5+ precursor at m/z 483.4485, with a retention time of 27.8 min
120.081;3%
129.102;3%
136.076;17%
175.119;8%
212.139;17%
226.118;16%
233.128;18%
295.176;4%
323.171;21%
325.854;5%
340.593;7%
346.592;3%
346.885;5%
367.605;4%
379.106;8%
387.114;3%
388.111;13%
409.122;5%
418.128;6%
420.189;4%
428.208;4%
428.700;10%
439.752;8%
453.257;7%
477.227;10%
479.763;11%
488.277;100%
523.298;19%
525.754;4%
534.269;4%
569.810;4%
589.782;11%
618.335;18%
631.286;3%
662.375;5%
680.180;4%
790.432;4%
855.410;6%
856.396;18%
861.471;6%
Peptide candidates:
1. KHN[+0.9840]SYPQPPQPYPAQRPPGPR 0.85
2. KHNSYPQ[+0.9840]PPQPYPAQRPPGPR 0.05
The fragments leave the site open.
Molecular formula: C109H161N33O30; Calculated monoisotopic mass: 2412.2087 Da; Bond coverage: 10 of 20; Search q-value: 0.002; Protein match: Kinesin-like protein KIF1C (KIF1C, O43896); Protein positions: 1057-1077; Observed mass: 2412.206 Da; Stretches of unproven order: K1-Y5, P6-Q7, A14-R16, P17-P20
Labelled peaks (top candidate):
120.081;3% (none)
129.102;3% (none)
136.076;17% (imm. Y)
175.119;8% (y1)
212.139;17% (none)
226.118;16% (internal PQ)
233.128;18% (none)
295.176;4% (none)
323.171;21% (internal PQP)
325.854;5% (y9^3+)
340.593;7% (none)
346.592;3% (none)
346.885;5% (none)
367.605;4% (none)
379.106;8% (none)
387.114;3% (none)
388.111;13% (none)
409.122;5% (none)
418.128;6% (none)
420.189;4% (b7-NH3^2+)
428.208;4% (none)
428.700;10% (b7^2+)
439.752;8% (y8^2+)
453.257;7% (internal PAQR)
477.227;10% (b8^2+)
479.763;11% (y9-NH3^2+)
488.277;100% (y9^2+)
523.298;19% (y5)
525.754;4% (b9^2+)
534.269;4% (none)
569.810;4% (y10^2+)
589.782;11% (b10^2+)
618.335;18% (y11^2+)
631.286;3% (b5)
662.375;5% (y6-NH3)
680.180;4% (none)
790.432;4% (y7-NH3)
855.410;6% (none)
856.396;18% (b7)
861.471;6% (y8-NH3)

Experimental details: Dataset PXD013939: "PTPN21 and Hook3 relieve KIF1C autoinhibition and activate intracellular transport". Sample species: Homo sapiens. Crosslinking mass spectrometry of purified recombinant human KIF1C-GFP to probe intramolecular autoinhibitory contacts between motor domain and stalk. KIF1C was crosslinked alone at physiological salt, alone at high salt, or together with the PTPN21 FERM domain, using BS3 or EDC crosslinkers. Sample conditions: material: purified recombinant KIF1C-GFP with PTPN21 FERM domain; treatment: PTPN21 FERM domain; salt: 150 mM NaCl. Protein digestion was performed with trypsin. The spectra were recorded on Orbitrap Fusion.